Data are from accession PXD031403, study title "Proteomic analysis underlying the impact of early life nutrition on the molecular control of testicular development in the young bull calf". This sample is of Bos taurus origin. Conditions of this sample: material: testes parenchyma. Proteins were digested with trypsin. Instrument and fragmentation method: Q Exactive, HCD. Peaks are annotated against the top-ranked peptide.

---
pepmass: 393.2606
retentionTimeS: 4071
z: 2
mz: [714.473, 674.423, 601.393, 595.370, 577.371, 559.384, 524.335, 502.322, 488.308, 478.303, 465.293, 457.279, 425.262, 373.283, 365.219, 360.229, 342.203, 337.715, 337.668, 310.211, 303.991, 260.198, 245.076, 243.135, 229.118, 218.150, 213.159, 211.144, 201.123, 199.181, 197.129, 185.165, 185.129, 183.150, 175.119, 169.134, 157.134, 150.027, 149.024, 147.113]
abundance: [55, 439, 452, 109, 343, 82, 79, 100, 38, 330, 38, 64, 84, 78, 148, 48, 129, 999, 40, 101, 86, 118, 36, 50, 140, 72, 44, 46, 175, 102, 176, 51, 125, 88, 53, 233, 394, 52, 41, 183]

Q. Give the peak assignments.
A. 147.113 = y1 | 157.134 = a2 | 185.129 = b2 | 260.198 = y2 | 342.203 = internal-LEV | 488.308 = y4 | 601.393 = y5 | 714.473 = y6

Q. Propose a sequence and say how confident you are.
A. ALLEVLK
Match probability: 0.85
Runners-up: LAEVILK [0.10]
The evidence is split between these peptides.
Probable co-eluting peptide: LPVIFAK (2+, m/z 394.26): 211.144 = b2 | 218.150 = y2 | 310.211 = b3 | 365.219 = y3 | 478.303 = y4 | 577.371 = y5 | 674.423 = y6